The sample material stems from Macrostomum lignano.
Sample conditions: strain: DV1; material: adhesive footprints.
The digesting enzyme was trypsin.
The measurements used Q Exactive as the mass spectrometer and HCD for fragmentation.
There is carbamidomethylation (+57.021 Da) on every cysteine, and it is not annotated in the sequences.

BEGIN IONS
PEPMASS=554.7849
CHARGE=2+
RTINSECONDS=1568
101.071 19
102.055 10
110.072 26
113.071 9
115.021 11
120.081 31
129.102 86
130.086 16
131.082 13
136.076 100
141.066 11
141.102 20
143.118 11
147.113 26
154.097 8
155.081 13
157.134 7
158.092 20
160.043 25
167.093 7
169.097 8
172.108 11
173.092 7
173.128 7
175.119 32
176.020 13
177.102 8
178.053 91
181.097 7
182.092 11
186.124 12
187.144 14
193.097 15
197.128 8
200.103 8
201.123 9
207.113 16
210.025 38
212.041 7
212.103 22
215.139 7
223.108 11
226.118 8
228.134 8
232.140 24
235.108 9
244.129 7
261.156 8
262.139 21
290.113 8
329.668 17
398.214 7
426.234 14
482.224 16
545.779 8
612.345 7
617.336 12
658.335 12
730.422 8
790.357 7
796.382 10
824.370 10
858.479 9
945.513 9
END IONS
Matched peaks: [(147.113, "y1"), (262.139, "y2"), (482.224, "y4"), (796.382, "y7"), (200.103, "b2"), (129.102, "y1-H2O"), (130.086, "y1-NH3"), (244.129, "y2-H2O"), (182.092, "b2-H2O"), (101.071, "a1"), (172.108, "a2"), (545.779, "precursor-H2O++"), (136.076, "Imm-Y")]
Interpretation: QAINSLGYDK - high, 99%
Modified residues: none
Chemical formula: C48H77N13O17
Precursor error: -0.7 ppm
Species: Macrostomum lignano
Order taken from the database: Q1-A2, N4-L6, G7-Y8